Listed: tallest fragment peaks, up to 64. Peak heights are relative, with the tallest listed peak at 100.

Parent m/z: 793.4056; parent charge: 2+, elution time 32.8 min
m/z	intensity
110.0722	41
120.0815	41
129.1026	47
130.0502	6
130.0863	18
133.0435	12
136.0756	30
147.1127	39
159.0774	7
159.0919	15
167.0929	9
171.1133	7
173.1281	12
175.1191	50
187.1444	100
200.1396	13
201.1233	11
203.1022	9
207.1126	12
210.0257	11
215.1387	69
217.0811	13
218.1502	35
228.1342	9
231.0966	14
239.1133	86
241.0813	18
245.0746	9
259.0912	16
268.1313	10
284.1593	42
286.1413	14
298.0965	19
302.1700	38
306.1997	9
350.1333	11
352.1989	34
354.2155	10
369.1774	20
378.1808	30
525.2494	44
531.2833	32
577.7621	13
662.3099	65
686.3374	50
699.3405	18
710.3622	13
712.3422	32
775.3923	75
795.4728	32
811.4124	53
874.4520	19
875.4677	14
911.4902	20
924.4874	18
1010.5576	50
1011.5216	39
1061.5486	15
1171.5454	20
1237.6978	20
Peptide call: TLSLC(+57.02)HVIHFC(+57.02)AK - confident, 99%
Modifications: carbamidomethylation on C5 and carbamidomethylation on C11 | Formula: C70H112N20O18S2 | Calculated mass: 1584.7905 Da | Intensity explained: 63% | Bond coverage: 11 of 12 | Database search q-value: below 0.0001 | Taxon: Homo sapiens | Residues whose order the peaks leave open: T1-L2
Explained peaks:
110.0722	41	H immonium
120.0815	41	F immonium
129.1026	47	y1-H2O
130.0502	6	?
130.0863	18	y1-NH3
133.0435	12	C(cam) immonium
136.0756	30	?
147.1127	39	y1
159.0774	7	?
159.0919	15	?
167.0929	9	?
171.1133	7	?
173.1281	12	?
175.1191	50	?
187.1444	100	a2
200.1396	13	y2-H2O
201.1233	11	y2-NH3
203.1022	9	?
207.1126	12	?
210.0257	11	?
215.1387	69	b2
217.0811	13	?
218.1502	35	y2
228.1342	9	?
231.0966	14	?
239.1133	86	?
241.0813	18	?
245.0746	9	?
259.0912	16	?
268.1313	10	?
284.1593	42	b3-H2O
286.1413	14	?
298.0965	19	internal C(+57.02)H
302.1700	38	b3
306.1997	9	?
350.1333	11	?
352.1989	34	?
354.2155	10	?
369.1774	20	?
378.1808	30	y3
525.2494	44	y4
531.2833	32	b9++
577.7621	13	y9-NH3++
662.3099	65	y5
686.3374	50	y11++
699.3405	18	?
710.3622	13	?
712.3422	32	b6
775.3923	75	y6
795.4728	32	?
811.4124	53	b7
874.4520	19	y7
875.4677	14	?
911.4902	20	?
924.4874	18	b8
1010.5576	50	?
1011.5216	39	y8
1061.5486	15	b9
1171.5454	20	y9
1237.6978	20	?

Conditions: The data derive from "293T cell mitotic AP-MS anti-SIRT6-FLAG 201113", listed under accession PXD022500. The sample was taken from Homo sapiens. Proteolysis was carried out with trypsin. Tandem mass spectra were obtained on Q Exactive HF by means of HCD fragmentation.